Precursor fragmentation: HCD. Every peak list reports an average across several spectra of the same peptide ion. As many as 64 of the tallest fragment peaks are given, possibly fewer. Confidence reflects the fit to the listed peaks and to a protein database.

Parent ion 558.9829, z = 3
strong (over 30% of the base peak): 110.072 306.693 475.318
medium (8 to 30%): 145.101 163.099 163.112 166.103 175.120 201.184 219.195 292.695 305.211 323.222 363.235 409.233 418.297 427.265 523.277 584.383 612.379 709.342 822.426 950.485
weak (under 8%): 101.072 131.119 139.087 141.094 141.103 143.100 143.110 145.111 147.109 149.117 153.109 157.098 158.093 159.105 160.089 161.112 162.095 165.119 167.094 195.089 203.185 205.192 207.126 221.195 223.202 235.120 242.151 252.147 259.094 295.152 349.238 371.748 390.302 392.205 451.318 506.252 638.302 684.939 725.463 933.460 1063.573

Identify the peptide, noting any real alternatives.
[+304.2054]-IGHLQIADNPHR
How sure: 0.99

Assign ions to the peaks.
y(1) +R 175.12 | y(3) +PH 409.23 | y(4) +N 523.28 | y(5) +D 638.30 | y(6) +A 709.34 | y(7) +I 822.43 | y(8) +Q 950.49 | y(9) +L 1063.57 | b(1) +[+304.2054]-I 418.30 | b(2) +G 475.32 | b(3) +H 612.38 | b(3) 2+ 306.69 | b(4) +L 725.46 | b(4) 2+ 363.24 | b(5) 2+ +Q 427.27 | y(1)-NH3 158.09 | y(2)-NH3 295.15 | y(3)-NH3 392.21 | y(4)-NH3 506.25 | y(8)-NH3 933.46 | a(1) 390.30 | a(3) 584.38 | int(GH-CO) 167.09 | int(GH) 195.09 | int(PH-CO) 207.13 | int(PH) 235.12 | int(LQ) 242.15 | Q immonium 101.07 | H immonium 110.07 | tag ion 305.21

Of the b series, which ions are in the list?
b1, b2, b3, b4 and b5.

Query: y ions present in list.
y1, y3, y4, y5, y6, y7, y8 and y9.

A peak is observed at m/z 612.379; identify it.
m/z 612.379: b(3), the first 3 residues (IGH), charge 1+.

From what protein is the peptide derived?
Hydroxypyruvate isomerase (hyi, P30147), residues 200 to 211.